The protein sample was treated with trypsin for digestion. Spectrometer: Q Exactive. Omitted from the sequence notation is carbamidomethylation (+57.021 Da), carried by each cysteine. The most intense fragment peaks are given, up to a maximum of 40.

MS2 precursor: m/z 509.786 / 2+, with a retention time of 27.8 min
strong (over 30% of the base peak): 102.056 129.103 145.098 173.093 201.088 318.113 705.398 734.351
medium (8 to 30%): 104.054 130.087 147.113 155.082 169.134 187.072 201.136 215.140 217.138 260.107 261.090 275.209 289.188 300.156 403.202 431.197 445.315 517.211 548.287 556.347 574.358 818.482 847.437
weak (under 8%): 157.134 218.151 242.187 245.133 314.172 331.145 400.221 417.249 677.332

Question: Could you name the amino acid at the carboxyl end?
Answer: Lysine, i.e. K.

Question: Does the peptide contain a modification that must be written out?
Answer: The answer is no.

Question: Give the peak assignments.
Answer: 147.113 y1 +K; 275.209 y2 +K; 445.315 y4 +GL; 574.358 y5 +E; 705.398 y6 +M; 818.482 y7 +I; 201.088 b2 +AE; 314.172 b3 +I; 129.103 y1-H2O; 130.087 y1-NH3; 556.347 y5-H2O; 173.093 a2; 187.072 int(EG); 217.138 int(IM-CO); 242.187 int(LK); 245.133 int(IM); 261.090 int(ME); 300.156 int(EGL); 318.113 int(MEG); 431.197 int(IMEG); 102.056 Imm-E; 104.054 Imm-M

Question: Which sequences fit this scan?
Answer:
#1 AEIMEGLKK | 0.99
Likely interfering peptide: TAIGEMQAAK/2 at m/z 510.27, with 218.151 y2; 289.188 y3; 417.249 y4; 548.287 y5; 677.332 y6; 734.351 y7; 847.437 y8